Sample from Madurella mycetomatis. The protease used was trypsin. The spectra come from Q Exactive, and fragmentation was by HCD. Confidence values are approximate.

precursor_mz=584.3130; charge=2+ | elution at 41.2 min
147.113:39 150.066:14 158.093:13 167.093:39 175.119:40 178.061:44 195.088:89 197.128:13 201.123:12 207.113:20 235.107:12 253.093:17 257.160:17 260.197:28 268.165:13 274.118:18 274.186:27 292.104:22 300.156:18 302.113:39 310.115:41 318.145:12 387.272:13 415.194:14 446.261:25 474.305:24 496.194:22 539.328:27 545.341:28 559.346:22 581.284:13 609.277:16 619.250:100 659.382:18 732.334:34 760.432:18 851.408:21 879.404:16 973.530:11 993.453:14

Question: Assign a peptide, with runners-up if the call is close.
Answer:
  GHDWIIGEIK (very strong, 99%)

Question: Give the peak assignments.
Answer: y1 147.11; a2 167.09; b2 195.09; y2 260.20; b3-H2O 292.10; internal IGE 300.16; b3 310.12; y4 446.26; b4 496.19; y5 559.35; a5 581.28; b5 609.28; y8 973.53

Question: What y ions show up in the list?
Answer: y1, y2, y4, y5 and y8.

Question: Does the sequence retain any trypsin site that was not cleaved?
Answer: No, none.

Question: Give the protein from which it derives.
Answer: NADH dehydrogenase [ubiquinone] flavoprotein 1, mitochondrial (MMYC01_208379, A0A175W2P9), residues 84 to 93.

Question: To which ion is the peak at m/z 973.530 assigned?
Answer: The signal at m/z 973.530 is annotated y8: the last 8 residues (DWIIGEIK), charge 1+.